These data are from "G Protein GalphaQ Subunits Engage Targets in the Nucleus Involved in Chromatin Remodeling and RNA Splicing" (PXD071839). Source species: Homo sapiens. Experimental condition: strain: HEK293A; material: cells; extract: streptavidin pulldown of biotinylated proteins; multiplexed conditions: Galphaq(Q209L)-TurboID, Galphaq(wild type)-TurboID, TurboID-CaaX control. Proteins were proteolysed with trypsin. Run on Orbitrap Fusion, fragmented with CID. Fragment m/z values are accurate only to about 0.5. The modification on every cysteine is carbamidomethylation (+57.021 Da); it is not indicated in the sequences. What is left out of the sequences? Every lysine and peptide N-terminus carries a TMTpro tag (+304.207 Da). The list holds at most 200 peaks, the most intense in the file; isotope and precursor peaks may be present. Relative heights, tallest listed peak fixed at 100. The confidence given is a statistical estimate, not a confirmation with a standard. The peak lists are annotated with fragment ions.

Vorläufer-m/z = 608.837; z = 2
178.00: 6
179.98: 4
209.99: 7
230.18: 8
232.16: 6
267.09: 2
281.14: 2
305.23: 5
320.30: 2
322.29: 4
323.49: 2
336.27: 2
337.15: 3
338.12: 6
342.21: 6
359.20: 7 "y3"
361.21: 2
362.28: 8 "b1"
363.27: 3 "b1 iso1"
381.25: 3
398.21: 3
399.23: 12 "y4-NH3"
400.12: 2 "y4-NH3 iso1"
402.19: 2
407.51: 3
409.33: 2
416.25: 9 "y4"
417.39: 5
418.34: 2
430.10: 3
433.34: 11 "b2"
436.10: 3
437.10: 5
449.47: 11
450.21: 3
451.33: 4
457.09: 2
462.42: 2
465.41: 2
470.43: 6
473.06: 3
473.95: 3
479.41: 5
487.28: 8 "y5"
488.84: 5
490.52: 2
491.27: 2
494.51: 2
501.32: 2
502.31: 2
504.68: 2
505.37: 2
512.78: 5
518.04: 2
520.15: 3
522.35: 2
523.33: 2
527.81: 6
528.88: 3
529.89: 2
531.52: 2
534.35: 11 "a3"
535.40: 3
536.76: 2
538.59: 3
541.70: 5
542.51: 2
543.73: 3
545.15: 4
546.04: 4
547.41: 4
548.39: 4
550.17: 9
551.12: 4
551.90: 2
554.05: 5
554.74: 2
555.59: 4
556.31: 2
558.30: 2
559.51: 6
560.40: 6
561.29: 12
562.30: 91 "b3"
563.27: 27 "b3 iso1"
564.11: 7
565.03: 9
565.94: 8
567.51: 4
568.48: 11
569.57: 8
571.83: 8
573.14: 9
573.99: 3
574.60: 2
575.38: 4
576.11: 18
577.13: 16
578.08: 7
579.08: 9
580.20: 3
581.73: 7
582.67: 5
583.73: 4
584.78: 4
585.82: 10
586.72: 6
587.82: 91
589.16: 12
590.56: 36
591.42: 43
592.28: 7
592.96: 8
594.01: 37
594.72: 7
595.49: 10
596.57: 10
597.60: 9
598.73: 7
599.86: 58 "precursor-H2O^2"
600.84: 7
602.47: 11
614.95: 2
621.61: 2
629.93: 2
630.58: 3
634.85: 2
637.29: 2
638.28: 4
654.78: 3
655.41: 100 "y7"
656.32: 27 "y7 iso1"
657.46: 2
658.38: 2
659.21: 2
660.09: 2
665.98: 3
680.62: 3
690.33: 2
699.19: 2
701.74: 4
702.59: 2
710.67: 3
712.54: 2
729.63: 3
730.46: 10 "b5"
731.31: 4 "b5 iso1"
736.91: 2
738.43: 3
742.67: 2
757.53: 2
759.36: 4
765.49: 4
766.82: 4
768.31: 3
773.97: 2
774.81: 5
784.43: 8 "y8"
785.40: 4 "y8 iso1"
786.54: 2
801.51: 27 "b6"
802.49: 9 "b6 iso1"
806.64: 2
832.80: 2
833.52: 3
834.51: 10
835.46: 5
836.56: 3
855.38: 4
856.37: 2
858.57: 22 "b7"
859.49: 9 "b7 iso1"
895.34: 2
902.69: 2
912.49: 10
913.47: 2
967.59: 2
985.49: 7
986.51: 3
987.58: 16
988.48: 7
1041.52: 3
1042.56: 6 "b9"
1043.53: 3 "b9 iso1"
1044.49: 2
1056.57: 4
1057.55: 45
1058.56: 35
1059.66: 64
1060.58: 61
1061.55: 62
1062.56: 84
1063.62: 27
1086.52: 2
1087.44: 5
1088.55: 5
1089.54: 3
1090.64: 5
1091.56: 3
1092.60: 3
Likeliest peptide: GAEPAAGPSR
ID confidence: near certain, 99%
Could also be: none
Mods: only the fixed ones
Intensity explained: 27%
Protein match: Rab11 family-interacting protein 5 (RAB11FIP5, Q9BXF6)
Protein positions: 6-15
Species: Homo sapiens
Observed mass: 1215.659 Da
Order taken from the database: P4-A5, P8-S9